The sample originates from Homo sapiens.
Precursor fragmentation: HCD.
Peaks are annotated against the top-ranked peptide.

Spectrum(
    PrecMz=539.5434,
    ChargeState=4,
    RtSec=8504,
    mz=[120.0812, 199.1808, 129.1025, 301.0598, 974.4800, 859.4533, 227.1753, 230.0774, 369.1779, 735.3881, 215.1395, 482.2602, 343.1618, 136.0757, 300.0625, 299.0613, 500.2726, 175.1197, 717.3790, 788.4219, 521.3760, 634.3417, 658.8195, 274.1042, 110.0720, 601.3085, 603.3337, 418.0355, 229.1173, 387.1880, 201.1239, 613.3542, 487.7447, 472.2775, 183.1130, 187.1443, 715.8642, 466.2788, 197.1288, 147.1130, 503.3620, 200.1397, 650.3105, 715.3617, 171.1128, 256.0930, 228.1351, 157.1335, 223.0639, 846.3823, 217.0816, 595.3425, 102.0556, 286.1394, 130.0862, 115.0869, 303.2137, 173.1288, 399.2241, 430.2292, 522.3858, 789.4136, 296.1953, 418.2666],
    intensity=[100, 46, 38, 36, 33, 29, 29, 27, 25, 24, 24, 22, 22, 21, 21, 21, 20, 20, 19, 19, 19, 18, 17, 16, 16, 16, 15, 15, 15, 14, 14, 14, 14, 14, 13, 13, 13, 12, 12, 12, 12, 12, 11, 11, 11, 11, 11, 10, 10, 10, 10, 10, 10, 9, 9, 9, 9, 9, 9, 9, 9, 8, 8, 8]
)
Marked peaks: 147.1130 y1 | 303.2137 y2 | 466.2788 y3 | 603.3337 y4 | 717.3790 y5 | 788.4219 y6 | 859.4533 y7 | 430.2292 y7++ | 974.4800 y8 | 487.7447 y8++ | 601.3085 y10++ | 658.8195 y11++ | 715.3617 y12++ | 227.1753 b2 | 399.2241 b4 | 500.2726 b5 | 613.3542 b6 | 129.1025 y1-H2O | 130.0862 y1-NH3 | 650.3105 y11-NH3++ | 482.2602 b5-H2O | 595.3425 b6-H2O | 199.1808 a2 | 472.2775 a5 | 256.0930 internal GDT-H2O | 274.1042 internal GDT | 286.1394 internal LGD | 343.1618 internal LDN | 387.1880 internal LGDT | 110.0720 H immonium | 136.0757 Y immonium | 715.8642 y12++ isotope
ID: LLGDTIILDNLDAANHYRK
Probability: 99%
Next best: none
Elemental formula: C95H155N27O30; Monoisotopic mass: 2154.1433 Da; Intensity explained: 50%; Source protein: Structural maintenance of chromosomes flexible hinge domain-containing protein 1 (SMCHD1, A6NHR9); Protein's organism: Homo sapiens; Neutral mass: 2154.144 Da; Residues the ladder does not order: G3-D4, N10-L11